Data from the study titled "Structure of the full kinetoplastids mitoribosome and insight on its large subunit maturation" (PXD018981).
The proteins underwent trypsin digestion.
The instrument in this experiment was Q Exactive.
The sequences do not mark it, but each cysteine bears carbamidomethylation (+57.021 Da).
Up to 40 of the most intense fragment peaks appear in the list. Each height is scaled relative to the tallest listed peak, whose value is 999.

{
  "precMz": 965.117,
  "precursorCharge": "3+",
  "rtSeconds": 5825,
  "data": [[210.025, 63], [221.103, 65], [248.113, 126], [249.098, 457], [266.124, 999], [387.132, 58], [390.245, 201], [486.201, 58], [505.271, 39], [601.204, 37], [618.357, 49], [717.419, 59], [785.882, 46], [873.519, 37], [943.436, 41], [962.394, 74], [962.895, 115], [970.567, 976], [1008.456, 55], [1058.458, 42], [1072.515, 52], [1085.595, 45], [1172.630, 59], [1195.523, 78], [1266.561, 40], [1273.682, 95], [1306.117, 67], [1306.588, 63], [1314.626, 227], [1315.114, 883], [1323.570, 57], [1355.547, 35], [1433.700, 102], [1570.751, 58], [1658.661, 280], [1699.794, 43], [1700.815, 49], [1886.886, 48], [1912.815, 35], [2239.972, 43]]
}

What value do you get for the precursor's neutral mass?
2892.329 Da, obtained as 3 × (m/z − 1.00728).

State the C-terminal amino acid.
Arginine, R.

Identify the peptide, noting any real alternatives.
HQPCEVSGLWEHCTSDPGVVLDSKR 0.99

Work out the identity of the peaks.
  248.113 b2-H2O+
  249.098 b2-NH3+
  266.124 b2+
  387.132 int PCE
  390.245 y3+
  486.201 int PCEV
  505.271 y4+
  618.357 y5+
  717.419 y6+
  785.882 y14++
  873.519 y8+
  943.436 y16++
  962.394 b16++
  962.895 b16++ iso1
  970.567 y9+
  1008.456 b9+
  1085.595 y10+
  1172.630 y11+
  1273.682 y12+
  1306.117 y23-NH3++
  1314.626 y23++
  1323.570 b11+
  1433.700 y13+
  1570.751 y14+
  1699.794 y15+

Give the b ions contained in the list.
b2, b9, b11 and b16.